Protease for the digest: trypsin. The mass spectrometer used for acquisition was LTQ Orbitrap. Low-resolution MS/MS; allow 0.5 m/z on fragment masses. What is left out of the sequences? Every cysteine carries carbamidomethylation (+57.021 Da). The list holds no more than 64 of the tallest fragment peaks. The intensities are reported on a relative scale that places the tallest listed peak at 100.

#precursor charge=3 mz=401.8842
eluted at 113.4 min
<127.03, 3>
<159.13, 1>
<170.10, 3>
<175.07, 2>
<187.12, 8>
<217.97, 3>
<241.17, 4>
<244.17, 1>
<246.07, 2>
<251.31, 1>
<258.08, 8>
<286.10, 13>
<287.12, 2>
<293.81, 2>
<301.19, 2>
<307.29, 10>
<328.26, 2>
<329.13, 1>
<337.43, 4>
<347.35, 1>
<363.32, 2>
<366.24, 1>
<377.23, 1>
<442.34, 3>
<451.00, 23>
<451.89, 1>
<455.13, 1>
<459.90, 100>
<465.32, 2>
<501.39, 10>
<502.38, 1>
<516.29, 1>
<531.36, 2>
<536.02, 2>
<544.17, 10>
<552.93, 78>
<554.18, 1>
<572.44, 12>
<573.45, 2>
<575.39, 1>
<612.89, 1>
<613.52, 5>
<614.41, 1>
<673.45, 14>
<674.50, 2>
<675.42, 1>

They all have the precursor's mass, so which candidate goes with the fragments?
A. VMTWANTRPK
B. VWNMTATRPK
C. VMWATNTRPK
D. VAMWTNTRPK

Best fit: B

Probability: 0.99
Assigned peaks:
286.10: b2
307.29: y8³⁺
328.26: y6-H2O²⁺
337.43: y6²⁺
451.00: y8-H2O²⁺
459.90: y8²⁺
501.39: y4
502.38: y4 iso1
531.36: b4
544.17: y9-H2O²⁺ or y9-NH3²⁺
552.93: y9²⁺
572.44: y5
573.45: y5 iso1
673.45: y6
674.50: y6 iso1